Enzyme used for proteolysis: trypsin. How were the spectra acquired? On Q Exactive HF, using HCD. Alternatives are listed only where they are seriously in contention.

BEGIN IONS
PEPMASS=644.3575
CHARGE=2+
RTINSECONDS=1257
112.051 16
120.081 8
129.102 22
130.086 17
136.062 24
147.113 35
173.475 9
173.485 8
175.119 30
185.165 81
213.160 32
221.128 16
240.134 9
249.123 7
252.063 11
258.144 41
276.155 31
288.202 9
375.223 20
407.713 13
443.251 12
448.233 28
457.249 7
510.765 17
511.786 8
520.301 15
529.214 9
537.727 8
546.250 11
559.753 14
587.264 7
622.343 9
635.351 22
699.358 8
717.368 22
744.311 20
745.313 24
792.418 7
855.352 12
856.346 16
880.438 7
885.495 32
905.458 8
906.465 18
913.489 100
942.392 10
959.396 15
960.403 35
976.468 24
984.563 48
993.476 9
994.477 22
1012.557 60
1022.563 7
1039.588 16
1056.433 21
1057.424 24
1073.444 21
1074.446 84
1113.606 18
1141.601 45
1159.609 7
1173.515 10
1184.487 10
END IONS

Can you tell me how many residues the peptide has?
12 residues in total.

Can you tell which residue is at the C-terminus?
That is lysine (K).

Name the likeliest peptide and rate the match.
1. FTPRAGSPVVEK 99%

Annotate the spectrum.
{"147.11": "y1", "276.16": "y2", "375.22": "y3", "1039.59": "y10", "520.30": "y10^2+", "249.12": "b2", "717.37": "b7", "407.71": "b8^2+", "913.49": "b9", "457.25": "b9^2+", "1012.56": "b10", "1141.60": "b11", "129.10": "y1-H2O", "130.09": "y1-NH3", "258.14": "y2-H2O", "1022.56": "y10-NH3", "511.79": "y10-NH3^2+", "699.36": "b7-H2O", "221.13": "a2", "885.50": "a9", "984.56": "a10", "1113.61": "a11", "635.35": "prec-H2O^2+", "120.08": "Imm-F"}

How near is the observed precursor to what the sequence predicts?
The m/z should be 644.3564 in theory, so the error is +1.7 ppm.

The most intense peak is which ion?
The signal at m/z 913.489 is annotated b9: the first 9 residues (FTPRAGSPV), charge 1+.